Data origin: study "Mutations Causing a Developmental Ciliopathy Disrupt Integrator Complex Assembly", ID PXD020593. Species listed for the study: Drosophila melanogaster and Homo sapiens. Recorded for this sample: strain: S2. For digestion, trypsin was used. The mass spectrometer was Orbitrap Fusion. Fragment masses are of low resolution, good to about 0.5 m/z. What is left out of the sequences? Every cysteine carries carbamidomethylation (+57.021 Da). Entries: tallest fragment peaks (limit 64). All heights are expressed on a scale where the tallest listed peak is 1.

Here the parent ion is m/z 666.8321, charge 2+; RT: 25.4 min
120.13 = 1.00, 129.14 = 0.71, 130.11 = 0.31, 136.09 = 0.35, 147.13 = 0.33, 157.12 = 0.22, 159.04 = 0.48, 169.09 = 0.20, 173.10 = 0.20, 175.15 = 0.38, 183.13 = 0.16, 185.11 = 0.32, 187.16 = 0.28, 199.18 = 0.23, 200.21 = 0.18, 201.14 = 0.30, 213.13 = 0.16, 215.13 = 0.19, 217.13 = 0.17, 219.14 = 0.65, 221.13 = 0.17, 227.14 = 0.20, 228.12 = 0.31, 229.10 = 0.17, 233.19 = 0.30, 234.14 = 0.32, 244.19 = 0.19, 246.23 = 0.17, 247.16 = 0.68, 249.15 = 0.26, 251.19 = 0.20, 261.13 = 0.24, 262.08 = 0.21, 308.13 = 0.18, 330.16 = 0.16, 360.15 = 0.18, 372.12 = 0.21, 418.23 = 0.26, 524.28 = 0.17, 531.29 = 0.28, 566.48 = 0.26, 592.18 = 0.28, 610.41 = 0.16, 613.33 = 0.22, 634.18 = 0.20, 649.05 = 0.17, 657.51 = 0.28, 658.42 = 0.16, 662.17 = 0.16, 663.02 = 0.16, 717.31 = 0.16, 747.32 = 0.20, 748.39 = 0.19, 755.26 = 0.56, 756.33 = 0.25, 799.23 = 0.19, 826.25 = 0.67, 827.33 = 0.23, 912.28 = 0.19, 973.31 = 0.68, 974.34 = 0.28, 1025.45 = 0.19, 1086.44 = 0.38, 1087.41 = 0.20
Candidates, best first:
1. VFLFAYSENSR, very strong, 99%
PTMs: none
Calculated monoisotopic mass: 1331.6510 Da
Precursor error: -1.0 ppm
Matched intensity: 40%
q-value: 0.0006
Protein match: Nucleoporin seh1 (Nup44A, Q7K2X8)
Observed mass: 1331.650 Da
Assignments:
  120.13 immonium F
  136.09 immonium Y
  157.12 y1-H2O
  175.15 y1
  219.14 a2
  247.16 b2
  262.08 y2
  360.15 b3
  592.18 y5
  755.26 y6
  756.33 y6 iso1
  826.25 y7
  827.33 y7 iso1
  973.31 y8
  974.34 y8 iso1
  1086.44 y9
  1087.41 y9 iso1